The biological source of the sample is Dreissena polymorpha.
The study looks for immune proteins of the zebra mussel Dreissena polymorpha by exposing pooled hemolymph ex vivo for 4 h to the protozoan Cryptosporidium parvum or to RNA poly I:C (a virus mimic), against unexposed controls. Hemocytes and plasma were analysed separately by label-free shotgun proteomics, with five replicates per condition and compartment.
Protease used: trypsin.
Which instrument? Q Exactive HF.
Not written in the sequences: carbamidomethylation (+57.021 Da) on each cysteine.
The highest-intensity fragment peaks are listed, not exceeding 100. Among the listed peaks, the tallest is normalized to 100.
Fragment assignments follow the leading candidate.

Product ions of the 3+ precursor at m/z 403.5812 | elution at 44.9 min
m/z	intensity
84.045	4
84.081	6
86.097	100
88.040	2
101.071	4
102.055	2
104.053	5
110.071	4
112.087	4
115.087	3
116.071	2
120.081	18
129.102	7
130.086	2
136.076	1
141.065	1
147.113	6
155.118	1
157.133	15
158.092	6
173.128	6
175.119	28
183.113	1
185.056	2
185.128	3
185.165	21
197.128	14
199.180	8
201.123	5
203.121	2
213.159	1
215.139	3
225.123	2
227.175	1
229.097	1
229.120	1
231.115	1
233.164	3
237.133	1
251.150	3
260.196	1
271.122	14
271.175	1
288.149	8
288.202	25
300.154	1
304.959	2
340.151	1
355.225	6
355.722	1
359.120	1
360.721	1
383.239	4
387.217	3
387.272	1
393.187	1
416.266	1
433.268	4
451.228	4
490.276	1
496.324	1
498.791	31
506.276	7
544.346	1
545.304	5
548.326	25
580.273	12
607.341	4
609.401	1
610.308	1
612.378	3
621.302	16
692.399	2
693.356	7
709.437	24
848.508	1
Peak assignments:
175.119,y1 +R
288.202,y2 +L
387.272,y3 +V
612.378,y5 +PQ
709.437,y6 +P
355.225,y6 2+
433.268,y7 2+ +R
498.791,y8 2+ +M
548.326,y9 2+ +V
213.159,b2 +IV
158.092,y1-NH3
271.175,y2-NH3
692.399,y6-NH3
848.508,y7-NH3
490.276,y8-NH3 2+
185.165,a2
203.121,internal-VM-CO
231.115,internal-VM
288.149,internal-MR
387.217,internal-VMR
84.045,Q-NH3 immonium
86.097,L/I immonium
101.071,Q immonium
104.053,M immonium
112.087,R-NH3 immonium
Match: IVMRPPQVLR
Confidence: very strong, 99%
Alternative assignments: none
Modifications: none; Elemental formula: C54H97N17O12S; Monoisotopic mass: 1207.7223 Da; Matched intensity: 59%; Bonds covered: 8 of 9; Protein: Eukaryotic translation initiation factor 2 subunit 2 (DPMN_177393, A0A9D4ED73); Protein positions: 191-200; Taxon: Dreissena polymorpha; Observed mass: 1207.722 Da; Residues the ladder does not order: P6-Q7